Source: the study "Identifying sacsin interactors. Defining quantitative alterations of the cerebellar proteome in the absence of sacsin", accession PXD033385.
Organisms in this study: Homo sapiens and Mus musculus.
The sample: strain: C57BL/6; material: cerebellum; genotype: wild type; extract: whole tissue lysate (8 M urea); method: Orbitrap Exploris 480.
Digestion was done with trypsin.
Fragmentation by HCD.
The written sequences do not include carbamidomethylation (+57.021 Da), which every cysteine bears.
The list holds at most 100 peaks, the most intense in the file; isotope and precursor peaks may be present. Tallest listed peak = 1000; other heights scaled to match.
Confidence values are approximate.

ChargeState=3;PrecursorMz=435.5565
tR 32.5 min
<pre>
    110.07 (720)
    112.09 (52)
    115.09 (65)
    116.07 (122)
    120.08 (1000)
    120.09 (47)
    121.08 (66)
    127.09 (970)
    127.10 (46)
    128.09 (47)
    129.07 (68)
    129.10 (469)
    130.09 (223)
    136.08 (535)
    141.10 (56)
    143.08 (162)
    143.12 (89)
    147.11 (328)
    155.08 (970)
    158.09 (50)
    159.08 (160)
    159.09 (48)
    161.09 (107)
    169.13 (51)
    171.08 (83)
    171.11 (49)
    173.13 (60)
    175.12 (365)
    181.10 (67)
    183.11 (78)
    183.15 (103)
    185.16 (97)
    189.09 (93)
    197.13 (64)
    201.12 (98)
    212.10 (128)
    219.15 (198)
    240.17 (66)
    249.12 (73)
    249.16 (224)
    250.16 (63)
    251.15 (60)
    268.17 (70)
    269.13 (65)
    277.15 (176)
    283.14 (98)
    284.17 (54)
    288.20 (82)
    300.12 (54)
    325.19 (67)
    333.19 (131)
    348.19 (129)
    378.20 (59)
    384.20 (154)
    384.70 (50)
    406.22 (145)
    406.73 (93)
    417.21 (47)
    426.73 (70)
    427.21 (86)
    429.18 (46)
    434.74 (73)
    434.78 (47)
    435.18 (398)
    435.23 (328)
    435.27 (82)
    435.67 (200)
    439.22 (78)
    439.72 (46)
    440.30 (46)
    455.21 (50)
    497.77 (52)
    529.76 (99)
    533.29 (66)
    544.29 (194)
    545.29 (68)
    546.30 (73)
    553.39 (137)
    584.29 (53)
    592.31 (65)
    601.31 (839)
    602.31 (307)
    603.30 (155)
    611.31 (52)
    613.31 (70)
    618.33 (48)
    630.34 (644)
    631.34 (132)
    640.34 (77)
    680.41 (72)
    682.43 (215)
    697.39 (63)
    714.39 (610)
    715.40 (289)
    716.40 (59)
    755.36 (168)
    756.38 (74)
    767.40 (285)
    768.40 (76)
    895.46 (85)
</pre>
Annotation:
| m/z | ion |
|---|---|
| 175.12 | y1 |
| 533.29 | y4 |
| 630.34 | y5 |
| 767.40 | y6 |
| 384.20 | y6^2+ |
| 895.46 | y7 |
| 529.76 | y8^2+ |
| 603.30 | y9^2+ |
| 158.09 | y1-NH3 |
| 613.31 | y5-NH3 |
| 755.36 | b6-NH3 |
| 219.15 | a2 |
| 325.19 | int PNL |
| 110.07 | imm. H |
| 112.09 | imm. R-NH3 |
| 120.08 | imm. F |
| 136.08 | imm. Y |
| 121.08 | imm. F isotope |
| 384.70 | y6^2+ isotope |
| 631.34 | y5 isotope |
| 768.40 | y6 isotope |
Peptide: VFYQHPNLMR
Est. probability: 99%
Chemical formula: C60H89N17O14S; Matched intensity: 30%; Bond coverage: 7 of 9; Neutral mass: 1303.648 Da; Residues whose order the peaks leave open: N7-M9